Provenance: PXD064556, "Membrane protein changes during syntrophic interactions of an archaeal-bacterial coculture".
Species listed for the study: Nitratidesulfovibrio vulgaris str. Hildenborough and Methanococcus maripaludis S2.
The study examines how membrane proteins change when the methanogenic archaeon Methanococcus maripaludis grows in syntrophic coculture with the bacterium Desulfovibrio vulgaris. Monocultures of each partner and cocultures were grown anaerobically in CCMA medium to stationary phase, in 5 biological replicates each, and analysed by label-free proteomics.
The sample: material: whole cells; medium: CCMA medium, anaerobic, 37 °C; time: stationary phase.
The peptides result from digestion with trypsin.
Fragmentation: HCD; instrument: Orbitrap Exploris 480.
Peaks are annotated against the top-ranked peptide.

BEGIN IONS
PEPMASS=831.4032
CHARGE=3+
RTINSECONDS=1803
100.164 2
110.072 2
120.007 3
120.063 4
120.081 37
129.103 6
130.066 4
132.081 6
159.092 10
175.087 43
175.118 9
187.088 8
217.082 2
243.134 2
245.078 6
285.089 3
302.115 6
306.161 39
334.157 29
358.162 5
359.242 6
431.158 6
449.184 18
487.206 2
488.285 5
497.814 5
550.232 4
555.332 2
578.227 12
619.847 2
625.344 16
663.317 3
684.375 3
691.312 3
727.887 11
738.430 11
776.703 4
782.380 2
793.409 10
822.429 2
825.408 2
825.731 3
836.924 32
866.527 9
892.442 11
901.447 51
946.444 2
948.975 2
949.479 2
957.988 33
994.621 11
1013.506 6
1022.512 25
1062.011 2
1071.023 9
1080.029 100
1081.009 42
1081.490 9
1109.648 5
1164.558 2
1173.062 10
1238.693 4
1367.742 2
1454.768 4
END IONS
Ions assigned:
175.118 y1
359.242 y3
488.285 y4
625.344 y5
738.430 y6
866.527 y7
994.621 y8
497.814 y8(2+)
1109.648 y9
555.332 y9(2+)
1238.693 y10
619.847 y10(2+)
1367.742 y11
684.375 y11(2+)
1454.768 y12
727.887 y12(2+)
793.409 y13(2+)
836.924 y14(2+)
901.447 y15(2+)
957.988 y16(2+)
1022.512 y17(2+)
1080.029 y18(2+)
1173.062 y19(2+)
782.380 y19(3+)
334.157 b2
449.184 b3
578.227 b4
691.312 b5
892.442 y15-H2O(2+)
948.975 y16-H2O(2+)
949.479 y16-NH3(2+)
1013.506 y17-H2O(2+)
1071.023 y18-H2O(2+)
1164.558 y19-NH3(2+)
306.161 a2
550.232 a4
663.317 a5
825.731 parent-NH3(3+)
217.082 int. ES
243.134 int. EI
245.078 int. DE
302.115 int. WD
358.162 int. DEI
431.158 int. WDE
487.206 int. DEIE
110.072 Imm-H
120.081 Imm-F
159.092 Imm-W
Possible sequences:
1) FWDEIESMSEEDKKIHEAIR 0.99
Mods: none
Elemental formula: C109H166N28O37S
Cleavages seen: 18 of 19
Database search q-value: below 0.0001
Protein match: Glutamate synthase large subunit archaeal subunit 1 (MMP0080, Q6M138)
Residues whose order the peaks leave open: A18-I19